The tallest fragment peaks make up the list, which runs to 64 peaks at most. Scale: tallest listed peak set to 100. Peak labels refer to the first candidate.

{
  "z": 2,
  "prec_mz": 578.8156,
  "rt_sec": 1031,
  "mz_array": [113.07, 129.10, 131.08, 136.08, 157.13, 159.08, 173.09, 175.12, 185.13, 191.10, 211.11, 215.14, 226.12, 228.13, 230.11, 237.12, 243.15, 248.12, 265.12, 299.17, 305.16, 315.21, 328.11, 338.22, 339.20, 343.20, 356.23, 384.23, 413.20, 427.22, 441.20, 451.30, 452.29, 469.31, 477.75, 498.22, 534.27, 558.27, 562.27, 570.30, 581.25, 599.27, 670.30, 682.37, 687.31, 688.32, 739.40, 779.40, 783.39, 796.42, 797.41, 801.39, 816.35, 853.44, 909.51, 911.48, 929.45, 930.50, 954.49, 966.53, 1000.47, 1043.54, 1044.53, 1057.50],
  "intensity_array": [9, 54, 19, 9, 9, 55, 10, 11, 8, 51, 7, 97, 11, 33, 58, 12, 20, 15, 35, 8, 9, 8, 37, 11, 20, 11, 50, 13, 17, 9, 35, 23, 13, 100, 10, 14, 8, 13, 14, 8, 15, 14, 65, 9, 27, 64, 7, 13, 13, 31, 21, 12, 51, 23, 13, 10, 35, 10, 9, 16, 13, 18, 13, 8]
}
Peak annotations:
- y2 +TA, 191.10
- y3 +G, 248.12
- y7, 688.32
- y8 +I, 801.39
- y10 +NK, 1043.54
- b2 +IN, 228.13
- b3 +K, 356.23
- b4 +I, 469.31
- b7 +PDD, 796.42
- b8 +L, 909.51
- b9 +G, 966.53
- y2-H2O, 173.09
- y3-H2O, 230.11
- y4-H2O, 343.20
- y7-H2O, 670.30
- y8-H2O, 783.39
- y9-H2O, 911.48
- b2-NH3, 211.11
- b3-H2O, 338.22
- b3-NH3, 339.20
- b4-H2O, 451.30
- b4-NH3, 452.29
- b7-NH3, 779.40
- parent-NH3 2+, 570.30
- int. GT-CO, 131.08
- int. GT, 159.08
- int. NK, 243.15
- int. PDD, 328.11
- int. IPDD, 441.20
- int. PDDLG, 498.22
- int. PDDLGT, 599.27
Interpretation: INKIPDDLGTA [confident, 99%]
Monoisotopic mass: 1155.6136 Da
Error: +2.7 ppm
Intensity explained: 59%
Bonds covered: 7 of 10
Neutral mass: 1155.617 Da
Specificity: one end was not made by the enzyme
Residues whose order the peaks leave open: P5-D7, T10-A11

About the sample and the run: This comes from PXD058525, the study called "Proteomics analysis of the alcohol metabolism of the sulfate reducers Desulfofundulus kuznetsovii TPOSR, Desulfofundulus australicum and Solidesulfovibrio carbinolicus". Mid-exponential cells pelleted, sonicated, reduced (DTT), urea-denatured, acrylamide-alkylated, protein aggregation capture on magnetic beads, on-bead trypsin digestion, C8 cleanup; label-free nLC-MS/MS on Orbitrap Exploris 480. The sample: organism: Desulfofundulus kuznetsovii; strain: TPOSR; material: cells; genotype: wild type; treatment: electron donor: butanol; dose: 5 mM; medium: sulfate basal medium with cobalt and vitamin B12; time: mid-exponential phase; setting: 55 °C. Proteins were proteolysed with trypsin. For these measurements the instrument was Orbitrap Exploris 480 and fragmentation was done by HCD.